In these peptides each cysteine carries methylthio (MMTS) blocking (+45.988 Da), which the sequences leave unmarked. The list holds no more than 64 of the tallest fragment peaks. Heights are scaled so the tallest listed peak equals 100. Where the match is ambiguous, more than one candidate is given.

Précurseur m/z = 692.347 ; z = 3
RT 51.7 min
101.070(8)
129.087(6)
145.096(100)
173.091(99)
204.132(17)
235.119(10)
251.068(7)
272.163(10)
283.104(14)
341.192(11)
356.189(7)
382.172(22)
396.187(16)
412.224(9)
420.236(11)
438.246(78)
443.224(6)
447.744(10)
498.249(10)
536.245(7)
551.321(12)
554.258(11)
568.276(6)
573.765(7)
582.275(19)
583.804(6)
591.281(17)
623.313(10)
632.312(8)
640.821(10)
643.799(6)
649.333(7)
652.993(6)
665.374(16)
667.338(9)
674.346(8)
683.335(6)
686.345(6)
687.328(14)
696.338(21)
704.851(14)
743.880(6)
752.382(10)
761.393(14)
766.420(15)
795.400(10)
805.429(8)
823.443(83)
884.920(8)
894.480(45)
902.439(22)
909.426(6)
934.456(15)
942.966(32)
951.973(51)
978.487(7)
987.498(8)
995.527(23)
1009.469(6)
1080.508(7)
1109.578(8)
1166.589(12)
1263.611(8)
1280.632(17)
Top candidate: TAVNGQ(-nh3)LQNGNTAGTNLPHGK (prob. 0.70) or TAVN(-nh3)GQLQNGNTAGTNLPHGK (prob. 0.20)
Same sequence; the site is what is uncertain.
Precursor neutral mass: 2074.019 Da
Peaks accounted for under the best match:
m/z 101.07: immonium Q
m/z 145.10: a(2)
m/z 173.09: b(2)
m/z 204.13: y(2)
m/z 235.12: internal PH
m/z 272.16: b(3)
m/z 283.10: internal NGQ(-nh3)
m/z 341.19: y(3)
m/z 382.17: internal VNGQ(-nh3)
m/z 396.19: internal NGQ(-nh3)L
m/z 412.22: y(8)^2+
m/z 420.24: y(4)-H2O
m/z 438.25: y(4)
m/z 443.22: b(5)
m/z 447.74: y(9)^2+
m/z 536.25: b(6)-H2O
m/z 554.26: b(6)
m/z 583.80: y(12)^2+
m/z 632.31: y(13)-NH3^2+
m/z 640.82: y(13)^2+
m/z 649.33: b(7)-H2O
m/z 665.37: y(6)
m/z 667.34: b(7)
m/z 686.35: parent-H2O^3+
m/z 696.34: y(14)-NH3^2+
m/z 704.85: y(14)^2+
m/z 752.38: y(15)-H2O^2+
m/z 761.39: y(15)^2+
m/z 766.42: y(7)
m/z 795.40: b(8)
m/z 805.43: y(8)-H2O
m/z 823.44: y(8)
m/z 894.48: y(9)
m/z 902.44: y(18)^2+
m/z 942.97: y(19)-H2O^2+
m/z 951.97: y(19)^2+
m/z 987.50: y(20)^2+
m/z 995.53: y(10)
m/z 1080.51: b(11)
m/z 1109.58: y(11)
m/z 1166.59: y(12)
m/z 1263.61: y(13)-NH3
m/z 1280.63: y(13)

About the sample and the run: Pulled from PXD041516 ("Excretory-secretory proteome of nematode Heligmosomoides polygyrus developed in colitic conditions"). Sample from Heligmosomoides polygyrus bakeri. Conditions of this sample: material: excretory-secretory products; time: L4 stage (6 days post infection). Cleaved with trypsin. Spectra were acquired on LTQ Orbitrap Elite.